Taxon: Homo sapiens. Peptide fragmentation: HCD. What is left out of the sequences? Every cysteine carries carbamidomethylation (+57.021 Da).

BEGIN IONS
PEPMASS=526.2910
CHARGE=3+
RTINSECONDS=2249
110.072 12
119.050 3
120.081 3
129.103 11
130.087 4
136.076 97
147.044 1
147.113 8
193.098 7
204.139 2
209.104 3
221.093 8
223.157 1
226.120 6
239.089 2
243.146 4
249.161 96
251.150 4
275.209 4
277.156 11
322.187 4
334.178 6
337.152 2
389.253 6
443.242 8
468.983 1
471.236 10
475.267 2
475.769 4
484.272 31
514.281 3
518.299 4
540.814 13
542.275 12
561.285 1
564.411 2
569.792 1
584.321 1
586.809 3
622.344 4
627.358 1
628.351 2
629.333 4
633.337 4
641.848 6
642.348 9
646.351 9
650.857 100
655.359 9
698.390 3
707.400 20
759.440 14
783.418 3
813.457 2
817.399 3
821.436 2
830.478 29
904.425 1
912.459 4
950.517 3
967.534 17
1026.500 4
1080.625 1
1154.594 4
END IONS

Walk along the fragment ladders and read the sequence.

The precursor, m/z 526.2910 with charge state 3+, has neutral mass 1575.851 Da.

y series (read from the C-terminus; start 19.018, water plus a proton):
y1 147.113: +128.095 = K
y2 275.209: +128.096 = K
y3 389.253: +114.044 = N
y4 518.299: +129.046 = E
y5 646.351: +128.052 = Q
y6 759.440: +113.089 = L/I
y7 830.478: +71.038 = A
y8 967.534: +137.056 = H
y9 1080.625: +113.091 = L/I
From the final y ion to the whole peptide (MH+): 496.23 = a gap that this step does not resolve

b fragments, read from the N-terminus, starting with one proton (1.007):
b2 277.156: +276.149 = a gap that fits L/I + Y (order open)
b3 334.178: +57.022 = G

Across the two ladders, b 334.178 to the complement of y 1080.625: 163.06 = Y

Reading, N- to C-terminus: [276.149 Da]GYLHALQENKK (unresolved stretches are given as masses). I and L are not distinguished.

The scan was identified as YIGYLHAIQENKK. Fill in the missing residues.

The gap of 276.149 is YI, calculated 276.147.
The whole peptide comes to 1575.841 Da, against 1575.851 measured.

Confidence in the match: confident
Fragment matches: 147.11 is y1, 275.21 is y2, 389.25 is y3, 518.30 is y4, 646.35 is y5, 759.44 is y6, 830.48 is y7, 967.53 is y8, 484.27 is y8^2, 1080.63 is y9, 540.81 is y9^2, 622.34 is y10^2, 650.86 is y11^2, 707.40 is y12^2, 277.16 is b2, 334.18 is b3, 129.10 is y1-H2O, 130.09 is y1-NH3, 629.33 is y5-NH3, 813.46 is y7-NH3, 950.52 is y8-NH3, 475.27 is y8-H2O^2, 641.85 is y11-H2O^2, 642.35 is y11-NH3^2, 698.39 is y12-H2O^2, 249.16 is a2, 193.10 is internal-GY-CO, 209.10 is internal-HA, 221.09 is internal-GY, 223.16 is internal-LH-CO, 243.15 is internal-NK, 251.15 is internal-LH, 322.19 is internal-LHA, 471.24 is internal-GYLH, 110.07 is Imm-H, 136.08 is Imm-Y